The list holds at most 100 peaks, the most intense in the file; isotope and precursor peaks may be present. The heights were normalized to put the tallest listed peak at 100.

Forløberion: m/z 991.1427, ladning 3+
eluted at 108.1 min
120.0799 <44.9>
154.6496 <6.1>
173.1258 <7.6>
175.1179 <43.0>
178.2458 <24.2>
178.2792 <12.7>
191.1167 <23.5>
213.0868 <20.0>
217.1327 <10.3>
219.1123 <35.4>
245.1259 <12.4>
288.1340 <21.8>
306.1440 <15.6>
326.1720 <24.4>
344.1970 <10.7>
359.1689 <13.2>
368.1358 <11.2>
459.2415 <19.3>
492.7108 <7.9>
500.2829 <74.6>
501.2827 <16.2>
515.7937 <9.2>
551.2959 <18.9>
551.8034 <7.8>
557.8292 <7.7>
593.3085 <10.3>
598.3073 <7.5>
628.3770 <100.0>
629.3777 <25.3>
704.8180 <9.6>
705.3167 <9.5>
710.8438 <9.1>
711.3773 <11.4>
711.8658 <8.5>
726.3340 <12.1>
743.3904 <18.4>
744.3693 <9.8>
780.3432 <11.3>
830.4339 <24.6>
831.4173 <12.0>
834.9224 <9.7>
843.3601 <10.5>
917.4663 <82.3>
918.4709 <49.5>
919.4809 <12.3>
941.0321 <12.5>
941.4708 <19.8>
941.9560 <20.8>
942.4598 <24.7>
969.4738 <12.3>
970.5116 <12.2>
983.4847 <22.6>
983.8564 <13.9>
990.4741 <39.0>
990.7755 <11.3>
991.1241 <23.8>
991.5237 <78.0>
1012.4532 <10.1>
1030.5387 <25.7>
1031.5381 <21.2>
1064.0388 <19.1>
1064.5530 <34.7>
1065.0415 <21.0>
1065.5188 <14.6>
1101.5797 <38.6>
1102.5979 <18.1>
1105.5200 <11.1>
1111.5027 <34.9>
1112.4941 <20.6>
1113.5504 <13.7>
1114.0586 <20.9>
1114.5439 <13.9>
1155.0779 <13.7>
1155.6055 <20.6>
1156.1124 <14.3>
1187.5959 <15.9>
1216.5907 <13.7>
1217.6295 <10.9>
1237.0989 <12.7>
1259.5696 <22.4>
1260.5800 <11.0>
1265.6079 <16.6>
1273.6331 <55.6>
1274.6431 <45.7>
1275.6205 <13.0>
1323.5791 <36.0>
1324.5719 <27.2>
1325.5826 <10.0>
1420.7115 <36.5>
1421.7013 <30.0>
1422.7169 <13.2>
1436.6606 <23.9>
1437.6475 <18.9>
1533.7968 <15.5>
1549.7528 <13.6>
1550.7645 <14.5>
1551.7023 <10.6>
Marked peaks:
- imm. F, 120.0799
- y1, 175.1179
- a2, 191.1167
- b2, 219.1123
- b3-H2O, 288.1340
- b3, 306.1440
- int. PID, 326.1720
- int. FVP, 344.1970
- b4-H2O, 359.1689
- y8(2+), 459.2415
- y4, 500.2829
- y4 iso1, 501.2827
- y10(2+), 551.2959
- y5, 628.3770
- y5 iso1, 629.3777
- y13(2+), 710.8438
- y6, 743.3904
- y7, 830.4339
- b8, 843.3601
- y8, 917.4663
- y8 iso1, 918.4709
- y8 iso2, 919.4809
- y17(2+), 941.9560
- y17(2+) iso1, 942.4598
- y9, 1030.5387
- y9 iso1, 1031.5381
- y19(2+), 1065.0415
- y10, 1101.5797
- y20(2+), 1114.5439
- y11, 1216.5907
- y12, 1273.6331
- y12 iso1, 1274.6431
- y13, 1420.7115
- y14, 1533.7968
- b14, 1551.7023
Putative peptide: FASAGYM[+15.9949]VFVPDILFGDAISSDKPIDR with an aluminium ion in place of three protons (+23.958 Da) (unlocalised) 90%

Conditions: Recorded for this sample: organism: Saccharomyces cerevisiae. Protease for the digest: trypsin. Fragmentation mode: HCD.